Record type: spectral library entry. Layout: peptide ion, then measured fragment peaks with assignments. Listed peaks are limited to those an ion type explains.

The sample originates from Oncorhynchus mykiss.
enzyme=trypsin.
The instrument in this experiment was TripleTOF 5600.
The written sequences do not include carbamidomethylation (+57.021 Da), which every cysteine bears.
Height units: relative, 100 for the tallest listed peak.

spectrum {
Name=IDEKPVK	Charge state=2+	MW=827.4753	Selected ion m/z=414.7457
201.122 | 8 (a2)
229.120 | 9 (b2)
291.680 | 7 (y5-H2O^2+)
300.691 | 7 (y5^2+)
343.231 | 21 (y3)
471.334 | 18 (y4)
600.365 | 23 (y5)
697.391 | 10 (y6-H2O)
698.385 | 2 (y6-NH3)
715.403 | 100 (y6)
}
Estimated probability: 90%

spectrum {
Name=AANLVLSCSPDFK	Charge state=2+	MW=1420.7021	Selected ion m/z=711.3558
257.127 | 53 (b3)
294.178 | 26 (y2)
342.214 | 13 (a4)
370.203 | 29 (b4)
409.216 | 20 (y3)
469.282 | 20 (b5)
506.260 | 27 (y4)
593.294 | 10 (y5)
840.347 | 43 (y7)
953.438 | 100 (y8)
1034.490 | 10 (y9-H2O)
1052.515 | 50 (y9)
1165.575 | 7 (y10)
}
Estimated probability: 99%

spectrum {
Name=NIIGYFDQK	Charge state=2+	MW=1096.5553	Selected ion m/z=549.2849
200.141 | 54 (a2)
221.091 | 4 (int(GY))
228.135 | 23 (b2)
258.147 | 15 (y2-NH3)
275.170 | 10 (y2)
390.195 | 8 (y3)
537.256 | 9 (y4)
700.322 | 7 (y5)
739.341 | 8 (y6-H2O)
757.352 | 73 (y6)
870.438 | 100 (y7)
}
Estimated probability: 99%

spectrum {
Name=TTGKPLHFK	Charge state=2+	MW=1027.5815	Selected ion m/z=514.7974
294.177 | 9 (y2)
413.746 | 12 (y7^2+)
505.784 | 15 (precursor-H2O^2+)
641.374 | 54 (y5)
735.404 | 9 (b7)
826.505 | 43 (y7)
927.552 | 9 (y8)
1028.582 | 100 (precursor)
}
Estimated probability: 95%